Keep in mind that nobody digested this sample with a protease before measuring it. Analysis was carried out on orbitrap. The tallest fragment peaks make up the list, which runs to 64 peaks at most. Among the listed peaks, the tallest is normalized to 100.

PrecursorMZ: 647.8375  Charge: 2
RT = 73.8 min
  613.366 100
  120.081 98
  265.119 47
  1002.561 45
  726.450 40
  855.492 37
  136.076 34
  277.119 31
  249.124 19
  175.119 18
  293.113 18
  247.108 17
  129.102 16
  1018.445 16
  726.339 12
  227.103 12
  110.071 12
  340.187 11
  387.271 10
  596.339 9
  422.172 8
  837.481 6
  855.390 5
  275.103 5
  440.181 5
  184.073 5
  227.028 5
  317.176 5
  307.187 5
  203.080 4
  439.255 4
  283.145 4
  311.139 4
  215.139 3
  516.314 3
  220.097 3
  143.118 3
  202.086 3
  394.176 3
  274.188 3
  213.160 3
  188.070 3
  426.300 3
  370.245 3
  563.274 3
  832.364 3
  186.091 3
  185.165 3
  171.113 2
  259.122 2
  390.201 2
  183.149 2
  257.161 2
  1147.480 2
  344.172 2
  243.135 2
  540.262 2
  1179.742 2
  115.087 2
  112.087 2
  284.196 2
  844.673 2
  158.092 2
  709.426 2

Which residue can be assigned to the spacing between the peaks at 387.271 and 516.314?
The interval measures 129.043 and matches glutamate (E), residue mass 129.043.

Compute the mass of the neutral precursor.
Multiplying (m/z − 1.00728) by 2 gives a neutral mass of 1293.660 Da.

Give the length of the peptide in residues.
Number of residues: 10.

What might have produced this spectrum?
1) EYFELPELVR (99%)

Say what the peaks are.
112.09 (Imm-R-17) | 120.08 (Imm-F) | 136.08 (Imm-Y) | 158.09 (y1-17) | 175.12 (y1) | 185.17 (internal-LV-28) | 213.16 (internal-LV) | 215.14 (internal-EL-28) | 227.10 (internal-PE) | 243.14 (internal-EL) | 257.16 (y2-17) | 265.12 (a2) | 274.19 (y2) | 275.10 (b2-18) | 283.15 (internal-YF-28) | 293.11 (b2) | 307.19 (y5^2+) | 311.14 (internal-YF) | 340.19 (internal-ELP) | 370.25 (y3-17) | 387.27 (y3) | 390.20 (internal-FEL) | 422.17 (b3-18) | 439.26 (internal-PELV) | 440.18 (b3) | 516.31 (y4) | 596.34 (y5-17) | 613.37 (y5) | 709.43 (y6-17) | 726.45 (y6) | 837.48 (y7-18) | 855.49 (y7) | 1002.56 (y8)
Probable co-eluting peptide: FEYEYAMRW, charge 2, m/z 647.78; its peaks: 277.12 (b2) | 563.27 (y4) | 726.34 (y5) | 1018.45 (y7) | 1147.48 (y8)